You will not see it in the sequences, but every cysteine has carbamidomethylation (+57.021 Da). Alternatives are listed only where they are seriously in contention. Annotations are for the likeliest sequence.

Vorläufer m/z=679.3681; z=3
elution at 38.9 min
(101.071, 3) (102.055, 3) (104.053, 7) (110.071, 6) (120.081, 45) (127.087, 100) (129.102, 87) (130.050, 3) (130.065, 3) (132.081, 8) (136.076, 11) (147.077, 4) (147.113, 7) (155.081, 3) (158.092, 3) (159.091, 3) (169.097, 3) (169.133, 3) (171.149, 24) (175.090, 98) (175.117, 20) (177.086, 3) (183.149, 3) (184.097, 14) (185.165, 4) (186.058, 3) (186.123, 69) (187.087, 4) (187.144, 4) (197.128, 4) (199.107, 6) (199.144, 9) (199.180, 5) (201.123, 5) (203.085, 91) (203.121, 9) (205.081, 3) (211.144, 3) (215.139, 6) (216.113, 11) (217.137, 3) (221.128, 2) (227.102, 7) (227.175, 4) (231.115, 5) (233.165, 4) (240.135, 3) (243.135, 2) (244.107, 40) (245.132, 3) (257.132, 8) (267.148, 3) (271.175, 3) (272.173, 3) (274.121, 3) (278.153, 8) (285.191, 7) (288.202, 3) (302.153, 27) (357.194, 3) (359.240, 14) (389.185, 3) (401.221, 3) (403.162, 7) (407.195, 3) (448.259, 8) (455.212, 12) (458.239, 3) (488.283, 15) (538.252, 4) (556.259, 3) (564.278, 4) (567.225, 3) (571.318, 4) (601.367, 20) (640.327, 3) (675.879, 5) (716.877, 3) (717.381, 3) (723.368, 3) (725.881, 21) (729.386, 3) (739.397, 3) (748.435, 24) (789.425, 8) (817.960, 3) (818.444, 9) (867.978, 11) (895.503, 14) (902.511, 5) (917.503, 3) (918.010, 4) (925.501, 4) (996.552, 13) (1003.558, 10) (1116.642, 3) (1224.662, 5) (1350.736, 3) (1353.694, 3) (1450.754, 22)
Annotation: 175.117 -> y1; 288.202 -> y2; 359.240 -> y3; 488.283 -> y4; 601.367 -> y5; 748.435 -> y6; 895.503 -> y7; 448.259 -> y7++; 996.552 -> y8; 1224.662 -> y9; 1353.694 -> y10; 1450.754 -> y11; 725.881 -> y11++; 818.444 -> y13++; 867.978 -> y14++; 917.503 -> y15++; 203.085 -> b2; 302.153 -> b3; 401.221 -> b4; 458.239 -> b5; 158.092 -> y1-NH3; 271.175 -> y2-NH3; 716.877 -> y11-H2O++; 175.090 -> a2; 171.149 -> internal VV-CO; 186.123 -> internal GK; 199.107 -> internal PE-CO; 199.144 -> internal VV; 203.121 -> internal MV-CO; 215.139 -> internal LE-CO; 227.102 -> internal PE; 231.115 -> internal MV; 243.135 -> internal LE; 285.191 -> internal VGK; 455.212 -> internal PEK(succ); 556.259 -> internal PEK(succ)T; 102.055 -> E immonium; 104.053 -> M immonium; 120.081 -> F immonium; 717.381 -> y11-H2O++ M+1; 918.010 -> y15++ M+1
Top candidate: AMVVGKPEK(succ)TFFLEALR (99%)
Bonds covered: 15 of 16 | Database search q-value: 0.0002 | From protein: Haloacid dehalogenase-like hydrolase domain-containing protein 2 (Hdhd2, Q3UGR5) | Location: 174-190 | Organism: Mus musculus | Observed mass: 2035.082 Da | Order taken from the database: A1-M2

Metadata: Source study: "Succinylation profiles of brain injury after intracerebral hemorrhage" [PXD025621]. The sample derives from Mus musculus. enzyme=trypsin. Fragment spectra were generated by HCD and measured on Q Exactive HF.